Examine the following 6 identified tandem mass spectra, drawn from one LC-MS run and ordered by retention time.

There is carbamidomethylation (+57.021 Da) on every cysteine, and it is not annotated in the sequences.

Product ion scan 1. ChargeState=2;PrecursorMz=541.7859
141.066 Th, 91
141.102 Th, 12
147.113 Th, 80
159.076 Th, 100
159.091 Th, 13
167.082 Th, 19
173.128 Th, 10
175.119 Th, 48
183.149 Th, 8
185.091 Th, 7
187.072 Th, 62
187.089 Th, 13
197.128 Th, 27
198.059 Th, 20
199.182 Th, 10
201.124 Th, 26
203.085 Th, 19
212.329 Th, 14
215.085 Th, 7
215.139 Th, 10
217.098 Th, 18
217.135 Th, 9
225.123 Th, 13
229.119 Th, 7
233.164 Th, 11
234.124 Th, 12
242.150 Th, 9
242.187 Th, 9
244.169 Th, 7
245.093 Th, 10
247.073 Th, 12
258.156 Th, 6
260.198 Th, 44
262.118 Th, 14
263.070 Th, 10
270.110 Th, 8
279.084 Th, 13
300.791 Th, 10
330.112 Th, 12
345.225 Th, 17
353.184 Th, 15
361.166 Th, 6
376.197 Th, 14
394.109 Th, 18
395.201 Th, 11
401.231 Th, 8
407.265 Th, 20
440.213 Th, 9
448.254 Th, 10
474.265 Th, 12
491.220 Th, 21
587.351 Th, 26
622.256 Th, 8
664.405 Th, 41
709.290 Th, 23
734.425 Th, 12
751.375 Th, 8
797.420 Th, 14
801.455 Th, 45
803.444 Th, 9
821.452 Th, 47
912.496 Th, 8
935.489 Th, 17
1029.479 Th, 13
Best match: FNSFLEGLR
ID confidence: 99%
Formula: C50H75N13O14
Theoretical neutral mass: 1081.5556 Da
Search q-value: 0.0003
Peak labels:
141.066 Th, 91 (?)
141.102 Th, 12 (?)
147.113 Th, 80 (?)
159.076 Th, 100 (?)
159.091 Th, 13 (?)
167.082 Th, 19 (?)
173.128 Th, 10 (?)
175.119 Th, 48 (y1)
183.149 Th, 8 (?)
185.091 Th, 7 (?)
187.072 Th, 62 (?)
187.089 Th, 13 (?)
197.128 Th, 27 (?)
198.059 Th, 20 (?)
199.182 Th, 10 (?)
201.124 Th, 26 (?)
203.085 Th, 19 (?)
212.329 Th, 14 (?)
215.085 Th, 7 (?)
215.139 Th, 10 (?)
217.098 Th, 18 (?)
217.135 Th, 9 (?)
225.123 Th, 13 (?)
229.119 Th, 7 (?)
233.164 Th, 11 (?)
234.124 Th, 12 (a2)
242.150 Th, 9 (?)
242.187 Th, 9 (?)
244.169 Th, 7 (?)
245.093 Th, 10 (b2-NH3)
247.073 Th, 12 (?)
258.156 Th, 6 (?)
260.198 Th, 44 (?)
262.118 Th, 14 (b2)
263.070 Th, 10 (?)
270.110 Th, 8 (?)
279.084 Th, 13 (?)
300.791 Th, 10 (?)
330.112 Th, 12 (?)
345.225 Th, 17 (y3)
353.184 Th, 15 (?)
361.166 Th, 6 (?)
376.197 Th, 14 (?)
394.109 Th, 18 (?)
395.201 Th, 11 (?)
401.231 Th, 8 (?)
407.265 Th, 20 (?)
440.213 Th, 9 (?)
448.254 Th, 10 (?)
474.265 Th, 12 (y4)
491.220 Th, 21 (?)
587.351 Th, 26 (y5)
622.256 Th, 8 (?)
664.405 Th, 41 (?)
709.290 Th, 23 (?)
734.425 Th, 12 (y6)
751.375 Th, 8 (?)
797.420 Th, 14 (?)
801.455 Th, 45 (?)
803.444 Th, 9 (y7-H2O)
821.452 Th, 47 (y7)
912.496 Th, 8 (?)
935.489 Th, 17 (y8)
1029.479 Th, 13 (?)

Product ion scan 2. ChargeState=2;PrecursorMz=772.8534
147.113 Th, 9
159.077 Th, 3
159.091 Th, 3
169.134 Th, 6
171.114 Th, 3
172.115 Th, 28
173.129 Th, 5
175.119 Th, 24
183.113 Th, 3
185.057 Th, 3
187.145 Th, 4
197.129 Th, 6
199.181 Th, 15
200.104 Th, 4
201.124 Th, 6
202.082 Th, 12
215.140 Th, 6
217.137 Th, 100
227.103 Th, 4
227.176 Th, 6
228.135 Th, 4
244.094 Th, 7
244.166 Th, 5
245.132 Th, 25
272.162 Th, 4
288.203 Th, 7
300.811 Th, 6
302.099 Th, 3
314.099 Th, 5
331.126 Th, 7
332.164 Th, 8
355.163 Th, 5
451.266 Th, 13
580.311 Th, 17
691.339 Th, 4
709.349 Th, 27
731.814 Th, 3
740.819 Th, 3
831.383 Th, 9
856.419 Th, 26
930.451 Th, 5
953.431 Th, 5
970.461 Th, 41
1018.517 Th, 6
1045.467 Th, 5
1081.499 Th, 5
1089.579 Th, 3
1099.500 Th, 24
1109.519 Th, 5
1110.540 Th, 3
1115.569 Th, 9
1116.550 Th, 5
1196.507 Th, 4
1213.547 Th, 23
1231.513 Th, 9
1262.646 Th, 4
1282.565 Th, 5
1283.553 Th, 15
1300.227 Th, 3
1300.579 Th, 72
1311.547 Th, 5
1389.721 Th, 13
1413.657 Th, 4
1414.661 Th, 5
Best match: MLSNENFEEYLR
ID confidence: 99%
Formula: C67H101N17O23S
Theoretical neutral mass: 1543.6977 Da
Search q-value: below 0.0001
Peak labels:
147.113 Th, 9 (?)
159.077 Th, 3 (?)
159.091 Th, 3 (?)
169.134 Th, 6 (?)
171.114 Th, 3 (?)
172.115 Th, 28 (?)
173.129 Th, 5 (int LS-CO)
175.119 Th, 24 (y1)
183.113 Th, 3 (int LS-H2O)
185.057 Th, 3 (?)
187.145 Th, 4 (?)
197.129 Th, 6 (?)
199.181 Th, 15 (?)
200.104 Th, 4 (?)
201.124 Th, 6 (int LS)
202.082 Th, 12 (int SN)
215.140 Th, 6 (?)
217.137 Th, 100 (a2)
227.103 Th, 4 (?)
227.176 Th, 6 (?)
228.135 Th, 4 (?)
244.094 Th, 7 (int NE)
244.166 Th, 5 (?)
245.132 Th, 25 (b2)
272.162 Th, 4 (?)
288.203 Th, 7 (y2)
300.811 Th, 6 (?)
302.099 Th, 3 (?)
314.099 Th, 5 (?)
331.126 Th, 7 (int SNE)
332.164 Th, 8 (b3)
355.163 Th, 5 (?)
451.266 Th, 13 (y3)
580.311 Th, 17 (y4)
691.339 Th, 4 (y5-H2O)
709.349 Th, 27 (y5)
731.814 Th, 3 (?)
740.819 Th, 3 (?)
831.383 Th, 9 (?)
856.419 Th, 26 (y6)
930.451 Th, 5 (?)
953.431 Th, 5 (y7-NH3)
970.461 Th, 41 (y7)
1018.517 Th, 6 (?)
1045.467 Th, 5 (?)
1081.499 Th, 5 (y8-H2O)
1089.579 Th, 3 (?)
1099.500 Th, 24 (y8)
1109.519 Th, 5 (?)
1110.540 Th, 3 (?)
1115.569 Th, 9 (?)
1116.550 Th, 5 (?)
1196.507 Th, 4 (?)
1213.547 Th, 23 (y9)
1231.513 Th, 9 (?)
1262.646 Th, 4 (?)
1282.565 Th, 5 (y10-H2O)
1283.553 Th, 15 (y10-NH3)
1300.227 Th, 3 (?)
1300.579 Th, 72 (y10)
1311.547 Th, 5 (?)
1389.721 Th, 13 (?)
1413.657 Th, 4 (y11)
1414.661 Th, 5 (y11 13C)

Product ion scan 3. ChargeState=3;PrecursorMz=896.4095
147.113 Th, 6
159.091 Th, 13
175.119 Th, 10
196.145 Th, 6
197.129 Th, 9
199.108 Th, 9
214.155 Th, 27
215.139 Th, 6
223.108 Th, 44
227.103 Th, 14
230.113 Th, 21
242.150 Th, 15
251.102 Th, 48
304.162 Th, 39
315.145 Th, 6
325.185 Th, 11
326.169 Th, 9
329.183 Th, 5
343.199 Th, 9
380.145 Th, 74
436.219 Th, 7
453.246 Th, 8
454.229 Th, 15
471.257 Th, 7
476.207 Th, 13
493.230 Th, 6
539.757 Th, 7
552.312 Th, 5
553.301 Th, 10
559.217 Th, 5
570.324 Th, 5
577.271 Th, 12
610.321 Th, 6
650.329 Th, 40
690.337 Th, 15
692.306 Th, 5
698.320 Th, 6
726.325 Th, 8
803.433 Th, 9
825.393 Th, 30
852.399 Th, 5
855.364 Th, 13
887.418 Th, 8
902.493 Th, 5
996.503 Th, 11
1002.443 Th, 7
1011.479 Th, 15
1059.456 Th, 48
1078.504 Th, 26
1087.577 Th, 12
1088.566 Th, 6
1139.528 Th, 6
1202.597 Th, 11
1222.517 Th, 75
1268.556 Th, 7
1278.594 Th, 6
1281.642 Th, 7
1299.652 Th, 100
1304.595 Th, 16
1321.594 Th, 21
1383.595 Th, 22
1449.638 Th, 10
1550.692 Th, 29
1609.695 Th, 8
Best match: (pyro)-QREPTMVWQEDPEPEDENLYAK
ID confidence: 90%
Formula: C117H171N29O42S
Theoretical neutral mass: 2686.1857 Da
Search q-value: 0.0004
Peak labels:
147.113 Th, 6 (y1)
159.091 Th, 13 (immonium W)
175.119 Th, 10 (?)
196.145 Th, 6 (?)
197.129 Th, 9 (?)
199.108 Th, 9 (?)
214.155 Th, 27 (?)
215.139 Th, 6 (?)
223.108 Th, 44 (?)
227.103 Th, 14 (?)
230.113 Th, 21 (?)
242.150 Th, 15 (?)
251.102 Th, 48 (?)
304.162 Th, 39 (?)
315.145 Th, 6 (?)
325.185 Th, 11 (?)
326.169 Th, 9 (?)
329.183 Th, 5 (?)
343.199 Th, 9 (?)
380.145 Th, 74 (?)
436.219 Th, 7 (?)
453.246 Th, 8 (?)
454.229 Th, 15 (?)
471.257 Th, 7 (?)
476.207 Th, 13 (?)
493.230 Th, 6 (?)
539.757 Th, 7 (y9²⁺)
552.312 Th, 5 (?)
553.301 Th, 10 (?)
559.217 Th, 5 (?)
570.324 Th, 5 (?)
577.271 Th, 12 (b5-H2O)
610.321 Th, 6 (?)
650.329 Th, 40 (?)
690.337 Th, 15 (?)
692.306 Th, 5 (b11²⁺)
698.320 Th, 6 (?)
726.325 Th, 8 (b6)
803.433 Th, 9 (?)
825.393 Th, 30 (b7)
852.399 Th, 5 (y7)
855.364 Th, 13 (?)
887.418 Th, 8 (?)
902.493 Th, 5 (?)
996.503 Th, 11 (?)
1002.443 Th, 7 (?)
1011.479 Th, 15 (b8)
1059.456 Th, 48 (?)
1078.504 Th, 26 (y9)
1087.577 Th, 12 (?)
1088.566 Th, 6 (?)
1139.528 Th, 6 (b9)
1202.597 Th, 11 (?)
1222.517 Th, 75 (?)
1268.556 Th, 7 (b10)
1278.594 Th, 6 (?)
1281.642 Th, 7 (?)
1299.652 Th, 100 (?)
1304.595 Th, 16 (y11)
1321.594 Th, 21 (?)
1383.595 Th, 22 (b11)
1449.638 Th, 10 (?)
1550.692 Th, 29 (?)
1609.695 Th, 8 (b13)
Probable second peptide in the scan: QITQVYGFYDECLR (2+, m/z 896.42): y1 175.119, b2 242.150, b3 343.199, b4 471.257, b5 570.324, y6 855.364, y8 1059.456, y9 1222.517, y10 1321.594, y11 1449.638, y12 1550.692

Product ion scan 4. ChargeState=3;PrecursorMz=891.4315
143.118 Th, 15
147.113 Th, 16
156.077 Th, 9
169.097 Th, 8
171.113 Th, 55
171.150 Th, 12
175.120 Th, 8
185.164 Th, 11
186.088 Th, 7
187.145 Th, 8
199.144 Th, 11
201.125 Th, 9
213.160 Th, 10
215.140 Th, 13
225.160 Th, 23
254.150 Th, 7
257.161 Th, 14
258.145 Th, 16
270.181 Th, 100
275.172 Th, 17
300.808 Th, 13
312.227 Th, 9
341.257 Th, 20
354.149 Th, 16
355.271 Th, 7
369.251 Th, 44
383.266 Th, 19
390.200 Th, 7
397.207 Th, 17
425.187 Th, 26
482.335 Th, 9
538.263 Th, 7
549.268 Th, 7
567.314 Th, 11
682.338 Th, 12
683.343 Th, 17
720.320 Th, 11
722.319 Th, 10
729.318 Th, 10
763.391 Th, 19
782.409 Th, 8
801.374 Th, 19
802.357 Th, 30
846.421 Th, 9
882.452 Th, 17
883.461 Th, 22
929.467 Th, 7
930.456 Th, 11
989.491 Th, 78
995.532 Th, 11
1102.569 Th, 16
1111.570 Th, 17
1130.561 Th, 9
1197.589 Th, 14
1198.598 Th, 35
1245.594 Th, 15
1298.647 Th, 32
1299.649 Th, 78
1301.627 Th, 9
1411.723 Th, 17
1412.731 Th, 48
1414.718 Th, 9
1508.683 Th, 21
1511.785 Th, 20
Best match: FPHLHSCFSGGETLLPETLESWK
ID confidence: 90%
Formula: C122H178N30O36S
Theoretical neutral mass: 2671.2741 Da
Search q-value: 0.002
Peak labels:
143.118 Th, 15 (?)
147.113 Th, 16 (y1)
156.077 Th, 9 (?)
169.097 Th, 8 (?)
171.113 Th, 55 (?)
171.150 Th, 12 (?)
175.120 Th, 8 (?)
185.164 Th, 11 (?)
186.088 Th, 7 (?)
187.145 Th, 8 (?)
199.144 Th, 11 (?)
201.125 Th, 9 (?)
213.160 Th, 10 (?)
215.140 Th, 13 (?)
225.160 Th, 23 (?)
254.150 Th, 7 (?)
257.161 Th, 14 (?)
258.145 Th, 16 (?)
270.181 Th, 100 (?)
275.172 Th, 17 (?)
300.808 Th, 13 (?)
312.227 Th, 9 (?)
341.257 Th, 20 (?)
354.149 Th, 16 (?)
355.271 Th, 7 (?)
369.251 Th, 44 (?)
383.266 Th, 19 (?)
390.200 Th, 7 (?)
397.207 Th, 17 (?)
425.187 Th, 26 (?)
482.335 Th, 9 (?)
538.263 Th, 7 (?)
549.268 Th, 7 (y4)
567.314 Th, 11 (?)
682.338 Th, 12 (?)
683.343 Th, 17 (?)
720.320 Th, 11 (b13-H2O²⁺)
722.319 Th, 10 (?)
729.318 Th, 10 (b13²⁺)
763.391 Th, 19 (y6)
782.409 Th, 8 (?)
801.374 Th, 19 (?)
802.357 Th, 30 (?)
846.421 Th, 9 (?)
882.452 Th, 17 (?)
883.461 Th, 22 (?)
929.467 Th, 7 (?)
930.456 Th, 11 (?)
989.491 Th, 78 (y8)
995.532 Th, 11 (?)
1102.569 Th, 16 (y9)
1111.570 Th, 17 (?)
1130.561 Th, 9 (?)
1197.589 Th, 14 (?)
1198.598 Th, 35 (?)
1245.594 Th, 15 (?)
1298.647 Th, 32 (?)
1299.649 Th, 78 (?)
1301.627 Th, 9 (?)
1411.723 Th, 17 (?)
1412.731 Th, 48 (?)
1414.718 Th, 9 (?)
1508.683 Th, 21 (?)
1511.785 Th, 20 (?)
Probable second peptide in the scan: VAVVITSDITVDSSFVK (2+, m/z 890.49): b2 171.113, b3 270.181, b4 369.251, b5 482.335, y5 567.314, y6 682.338, y8 882.452, y9 995.532, y12 1298.647, y13 1411.723

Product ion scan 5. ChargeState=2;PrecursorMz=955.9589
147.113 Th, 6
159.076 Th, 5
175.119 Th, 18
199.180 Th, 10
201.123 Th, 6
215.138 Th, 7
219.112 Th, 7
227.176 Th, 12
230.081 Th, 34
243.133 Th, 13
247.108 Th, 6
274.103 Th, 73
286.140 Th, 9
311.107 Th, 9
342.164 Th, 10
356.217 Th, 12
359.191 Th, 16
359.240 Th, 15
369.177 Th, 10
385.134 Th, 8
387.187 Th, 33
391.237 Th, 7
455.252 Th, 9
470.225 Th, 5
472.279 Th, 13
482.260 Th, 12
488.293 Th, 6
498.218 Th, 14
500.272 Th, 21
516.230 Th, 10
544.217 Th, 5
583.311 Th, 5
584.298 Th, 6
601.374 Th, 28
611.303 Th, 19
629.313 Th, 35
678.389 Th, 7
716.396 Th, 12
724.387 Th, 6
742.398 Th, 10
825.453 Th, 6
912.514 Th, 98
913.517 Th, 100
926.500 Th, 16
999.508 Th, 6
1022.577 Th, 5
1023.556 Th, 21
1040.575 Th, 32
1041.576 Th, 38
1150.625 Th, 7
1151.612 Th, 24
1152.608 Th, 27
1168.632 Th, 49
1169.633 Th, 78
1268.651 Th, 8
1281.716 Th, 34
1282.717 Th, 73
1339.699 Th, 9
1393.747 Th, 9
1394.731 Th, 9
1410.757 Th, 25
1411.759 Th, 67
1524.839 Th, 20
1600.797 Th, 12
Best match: YM(ox)GGFADNITFTSVMLK
ID confidence: 90%
Formula: C86H131N19O26S2
Theoretical neutral mass: 1909.8954 Da
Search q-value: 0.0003
Peak labels:
147.113 Th, 6 (y1)
159.076 Th, 5 (?)
175.119 Th, 18 (?)
199.180 Th, 10 (?)
201.123 Th, 6 (?)
215.138 Th, 7 (?)
219.112 Th, 7 (?)
227.176 Th, 12 (?)
230.081 Th, 34 (?)
243.133 Th, 13 (?)
247.108 Th, 6 (b2-CH4SO)
274.103 Th, 73 (?)
286.140 Th, 9 (?)
311.107 Th, 9 (b2)
342.164 Th, 10 (?)
356.217 Th, 12 (?)
359.191 Th, 16 (?)
359.240 Th, 15 (?)
369.177 Th, 10 (?)
385.134 Th, 8 (?)
387.187 Th, 33 (?)
391.237 Th, 7 (y3)
455.252 Th, 9 (?)
470.225 Th, 5 (?)
472.279 Th, 13 (?)
482.260 Th, 12 (?)
488.293 Th, 6 (?)
498.218 Th, 14 (?)
500.272 Th, 21 (?)
516.230 Th, 10 (?)
544.217 Th, 5 (?)
583.311 Th, 5 (?)
584.298 Th, 6 (?)
601.374 Th, 28 (?)
611.303 Th, 19 (?)
629.313 Th, 35 (?)
678.389 Th, 7 (y6)
716.396 Th, 12 (?)
724.387 Th, 6 (?)
742.398 Th, 10 (?)
825.453 Th, 6 (y7)
912.514 Th, 98 (?)
913.517 Th, 100 (?)
926.500 Th, 16 (y8)
999.508 Th, 6 (?)
1022.577 Th, 5 (y9-NH3)
1023.556 Th, 21 (?)
1040.575 Th, 32 (?)
1041.576 Th, 38 (?)
1150.625 Th, 7 (?)
1151.612 Th, 24 (?)
1152.608 Th, 27 (?)
1168.632 Th, 49 (?)
1169.633 Th, 78 (?)
1268.651 Th, 8 (y11)
1281.716 Th, 34 (?)
1282.717 Th, 73 (?)
1339.699 Th, 9 (y12)
1393.747 Th, 9 (?)
1394.731 Th, 9 (?)
1410.757 Th, 25 (?)
1411.759 Th, 67 (?)
1524.839 Th, 20 (?)
1600.797 Th, 12 (y15)
Probable second peptide in the scan: TGDLLEIQQPVDLEALR (2+, m/z 955.52): b2 159.076, y1 175.119, b3 274.103, y3 359.240, b4 387.187, b5 500.272, b6 629.313, y6 716.396, b7 742.398, y8 912.514, y9 1040.575, y10 1168.632, y11 1281.716, y12 1410.757

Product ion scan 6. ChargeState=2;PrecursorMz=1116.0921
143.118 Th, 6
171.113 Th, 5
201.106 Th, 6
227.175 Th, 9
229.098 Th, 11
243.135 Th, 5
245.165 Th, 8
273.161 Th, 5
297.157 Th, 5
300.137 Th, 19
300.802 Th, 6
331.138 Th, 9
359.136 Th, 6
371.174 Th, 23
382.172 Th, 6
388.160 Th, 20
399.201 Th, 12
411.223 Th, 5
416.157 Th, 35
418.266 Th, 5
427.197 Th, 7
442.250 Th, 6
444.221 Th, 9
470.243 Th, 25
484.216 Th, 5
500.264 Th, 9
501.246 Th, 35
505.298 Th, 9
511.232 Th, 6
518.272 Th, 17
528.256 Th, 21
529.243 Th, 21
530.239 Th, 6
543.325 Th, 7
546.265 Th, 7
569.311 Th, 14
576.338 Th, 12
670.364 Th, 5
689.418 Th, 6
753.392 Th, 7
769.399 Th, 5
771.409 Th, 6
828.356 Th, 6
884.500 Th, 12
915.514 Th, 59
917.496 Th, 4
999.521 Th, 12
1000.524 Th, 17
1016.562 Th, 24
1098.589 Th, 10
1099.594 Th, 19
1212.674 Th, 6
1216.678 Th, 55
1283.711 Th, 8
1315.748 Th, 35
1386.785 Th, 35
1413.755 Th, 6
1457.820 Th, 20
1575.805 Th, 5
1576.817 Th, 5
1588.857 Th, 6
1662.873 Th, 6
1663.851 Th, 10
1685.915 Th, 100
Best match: GIGNGFPMAAVVTTPEIASSLAK
ID confidence: 99%
Formula: C99H163N25O31S
Theoretical neutral mass: 2230.1668 Da
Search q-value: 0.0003
Peak labels:
143.118 Th, 6 (a2)
171.113 Th, 5 (b2)
201.106 Th, 6 (?)
227.175 Th, 9 (?)
229.098 Th, 11 (?)
243.135 Th, 5 (int EI)
245.165 Th, 8 (?)
273.161 Th, 5 (?)
297.157 Th, 5 (?)
300.137 Th, 19 (int PMA)
300.802 Th, 6 (?)
331.138 Th, 9 (?)
359.136 Th, 6 (?)
371.174 Th, 23 (int PMAA)
382.172 Th, 6 (b5-NH3)
388.160 Th, 20 (?)
399.201 Th, 12 (b5)
411.223 Th, 5 (int PEIA)
416.157 Th, 35 (?)
418.266 Th, 5 (y4)
427.197 Th, 7 (?)
442.250 Th, 6 (?)
444.221 Th, 9 (?)
470.243 Th, 25 (int PMAAV)
484.216 Th, 5 (?)
500.264 Th, 9 (?)
501.246 Th, 35 (?)
505.298 Th, 9 (y5)
511.232 Th, 6 (?)
518.272 Th, 17 (a6)
528.256 Th, 21 (b6-H2O)
529.243 Th, 21 (b6-NH3)
530.239 Th, 6 (?)
543.325 Th, 7 (?)
546.265 Th, 7 (b6)
569.311 Th, 14 (int PMAAVV)
576.338 Th, 12 (y6)
670.364 Th, 5 (?)
689.418 Th, 6 (y7)
753.392 Th, 7 (?)
769.399 Th, 5 (?)
771.409 Th, 6 (?)
828.356 Th, 6 (?)
884.500 Th, 12 (?)
915.514 Th, 59 (y9)
917.496 Th, 4 (?)
999.521 Th, 12 (?)
1000.524 Th, 17 (?)
1016.562 Th, 24 (y10)
1098.589 Th, 10 (?)
1099.594 Th, 19 (y11-H2O)
1212.674 Th, 6 (?)
1216.678 Th, 55 (y12)
1283.711 Th, 8 (?)
1315.748 Th, 35 (y13)
1386.785 Th, 35 (y14)
1413.755 Th, 6 (?)
1457.820 Th, 20 (y15)
1575.805 Th, 5 (?)
1576.817 Th, 5 (?)
1588.857 Th, 6 (y16)
1662.873 Th, 6 (?)
1663.851 Th, 10 (?)
1685.915 Th, 100 (y17)

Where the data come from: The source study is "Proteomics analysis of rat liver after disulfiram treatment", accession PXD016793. In terms of species, the sample is from Rattus norvegicus. Experimental condition: strain: Sprague-Dawley; material: liver; treatment: none (standard diet alone); dose: 0 mg/kg body weight; medium: standard diet; time: 12 weeks. The digesting enzyme was trypsin. Instrument = Q Exactive; fragmentation = HCD.